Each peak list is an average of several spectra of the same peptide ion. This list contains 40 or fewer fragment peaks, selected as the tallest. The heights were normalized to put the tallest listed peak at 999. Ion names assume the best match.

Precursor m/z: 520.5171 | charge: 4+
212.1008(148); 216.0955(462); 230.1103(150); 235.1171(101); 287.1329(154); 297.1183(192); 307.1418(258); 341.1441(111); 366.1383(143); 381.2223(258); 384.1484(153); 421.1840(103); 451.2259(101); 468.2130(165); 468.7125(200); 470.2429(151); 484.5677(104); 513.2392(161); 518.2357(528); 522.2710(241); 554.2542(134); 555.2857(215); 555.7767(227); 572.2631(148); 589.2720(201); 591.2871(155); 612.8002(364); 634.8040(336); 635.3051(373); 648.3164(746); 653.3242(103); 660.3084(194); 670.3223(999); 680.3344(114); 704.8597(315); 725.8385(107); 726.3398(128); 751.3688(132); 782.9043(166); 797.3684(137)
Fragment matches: 287.1329 -> a3, 297.1183 -> b3-H2O, 381.2223 -> y3, 384.1484 -> b4-H2O, 470.2429 -> y13+++, 522.2710 -> y15+++, 554.2542 -> b6-H2O, 555.2857 -> y10++, 572.2631 -> b6, 612.8002 -> y11++, 648.3164 -> y12++, 653.3242 -> b7-H2O, 704.8597 -> y13++, 782.9043 -> y15++
Shortlist:
1) EGQSIGVIADGEDKNGKPHK (90%)
Mods: none
Formula: C87H143N27O32
Calculated mass: 2078.0392 Da
Residues the ladder does not order: E1-I5, G11-K17, P18-K20

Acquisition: The sample was sourced from Zea mays. Spectra were acquired by CID fragmentation.